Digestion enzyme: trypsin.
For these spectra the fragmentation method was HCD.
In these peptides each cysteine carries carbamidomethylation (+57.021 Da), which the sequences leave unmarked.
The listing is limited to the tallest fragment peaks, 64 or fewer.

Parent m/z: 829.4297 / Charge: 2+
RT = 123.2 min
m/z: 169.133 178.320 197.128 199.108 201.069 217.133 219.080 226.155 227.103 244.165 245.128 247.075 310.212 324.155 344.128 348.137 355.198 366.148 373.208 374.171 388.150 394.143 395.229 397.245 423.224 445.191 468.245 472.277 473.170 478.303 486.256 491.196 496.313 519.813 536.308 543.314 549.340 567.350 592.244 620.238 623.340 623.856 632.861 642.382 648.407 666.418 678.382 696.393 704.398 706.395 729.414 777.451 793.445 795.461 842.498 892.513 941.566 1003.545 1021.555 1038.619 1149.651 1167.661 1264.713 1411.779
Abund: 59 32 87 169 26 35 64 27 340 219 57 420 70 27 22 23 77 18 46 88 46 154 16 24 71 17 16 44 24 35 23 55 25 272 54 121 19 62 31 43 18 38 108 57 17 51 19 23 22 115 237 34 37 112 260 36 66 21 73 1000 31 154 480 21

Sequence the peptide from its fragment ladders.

Precursor at m/z 829.4297 and 2+, hence neutral mass 1656.845 Da.

y-ion series, C-terminus onward, starting at 19.018 (water plus a proton):
y2 244.165: +225.147 = possibly K + P
y3 373.208: +129.043 = E
y4 472.277: +99.069 = V
y5 543.314: +71.037 = A
y6 642.382: +99.068 = V
y7 729.414: +87.032 = S
y8 842.498: +113.084 = L/I
y9 941.566: +99.068 = V
y10 1038.619: +97.053 = P
y11 1167.661: +129.042 = E
y12 1264.713: +97.052 = P
y13 1411.779: +147.066 = F
Whole peptide (MH+) minus the last y ion: 246.07 = possibly D + M

b ladder (N-terminus first), start = proton (1.007):
b2 247.075: +246.068 = possibly D + M
b3 394.143: +147.068 = F
b4 491.196: +97.053 = P
b5 620.238: +129.042 = E

What the steps support is [gap 246.068]FPEPVLSVAVE[gap 225.147]; they leave the rest open. L stands for leucine or isoleucine, which have the same mass.

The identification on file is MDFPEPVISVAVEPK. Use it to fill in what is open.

246.068: MD, 246.067 by calculation
225.147: PK, 225.148 by calculation
The peptide's calculated mass is 1656.843 Da.

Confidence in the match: 99%
Peaks accounted for: 169.133: int PV-28; 197.128: int PV; 199.108: int PE-28; 217.133: int FP-28; 219.080: a2; 226.155: y2-18; 227.103: int PE; 244.165: y2; 245.128: int FP; 247.075: b2; 310.212: int PVI; 324.155: int PEP; 355.198: y3-18; 366.148: a3; 373.208: y3; 374.171: int FPE; 394.143: b3; 397.245: int PVIS; 423.224: int PEPV; 472.277: y4; 491.196: b4; 496.313: int PVISV; 519.813: y10^2+; 536.308: int PEPVI; 543.314: y5; 567.350: int PVISVA; 592.244: a5; 620.238: b5; 623.340: int PEPVIS; 623.856: y12-18^2+; 632.861: y12^2+; 642.382: y6; 706.395: y13^2+; 729.414: y7; 842.498: y8; 941.566: y9; 1038.619: y10; 1149.651: y11-18; 1167.661: y11; 1264.713: y12; 1411.779: y13